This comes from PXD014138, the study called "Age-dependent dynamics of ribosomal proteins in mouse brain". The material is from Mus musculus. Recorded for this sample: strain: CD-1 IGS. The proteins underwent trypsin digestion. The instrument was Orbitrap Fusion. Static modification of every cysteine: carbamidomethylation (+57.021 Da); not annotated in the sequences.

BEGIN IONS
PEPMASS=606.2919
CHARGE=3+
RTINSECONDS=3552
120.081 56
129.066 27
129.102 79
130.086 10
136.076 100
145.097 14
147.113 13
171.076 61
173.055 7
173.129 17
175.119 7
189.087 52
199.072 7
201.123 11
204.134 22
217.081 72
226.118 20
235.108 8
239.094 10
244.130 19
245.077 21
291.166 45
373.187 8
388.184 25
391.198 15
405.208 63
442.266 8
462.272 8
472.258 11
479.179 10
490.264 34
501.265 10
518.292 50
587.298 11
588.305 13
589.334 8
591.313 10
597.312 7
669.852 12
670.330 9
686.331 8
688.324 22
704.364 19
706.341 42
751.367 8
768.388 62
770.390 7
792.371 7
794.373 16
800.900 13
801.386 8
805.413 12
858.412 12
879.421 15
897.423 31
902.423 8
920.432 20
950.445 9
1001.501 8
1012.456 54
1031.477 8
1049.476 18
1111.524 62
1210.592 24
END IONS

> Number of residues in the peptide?
The peptide has 16 residues.

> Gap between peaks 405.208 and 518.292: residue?
Gap 113.084: leucine or isoleucine (L/I), residue mass 113.084.

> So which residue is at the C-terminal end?
K (lysine).

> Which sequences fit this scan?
{"TDFDKVVDEYSLNSGK": 0.99}

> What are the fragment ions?
Imm-F (120.08), y1-H2O (129.10), y1-NH3 (130.09), Imm-Y (136.08), y1 (147.11), int(SL-CO) (173.13), a2 (189.09), b2-H2O (199.07), int(SL) (201.12), y2 (204.13), b2 (217.08), int(DK) (244.13), int(DE) (245.08), y3 (291.17), y4-NH3 (388.18), int(FDK) (391.20), y4 (405.21), int(DKVV) (442.27), b4 (479.18), int(FDKV) (490.26), y5-NH3 (501.27), y5 (518.29), y12²⁺ (669.85), b6-H2O (688.32), b6 (706.34), y7-NH3 (751.37), y7 (768.39), y14²⁺ (800.90), b7 (805.41), y15²⁺ (858.41), y8-H2O (879.42), y8 (897.42), b8-H2O (902.42), b8 (920.43), y9 (1012.46), b9 (1049.48), y10 (1111.52), y11 (1210.59)

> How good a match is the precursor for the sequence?
The calculated m/z is 606.2915, so the error is +0.7 ppm.

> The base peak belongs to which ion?
The m/z 136.076 peak is Imm-Y, meaning the immonium ion of tyrosine.

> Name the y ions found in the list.
y1, y2, y3, y4, y5, y7, y8, y9, y10, y11, y12, y14 and y15.

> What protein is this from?
Hexokinase-1 (Hk1, P17710), residues 779 to 794.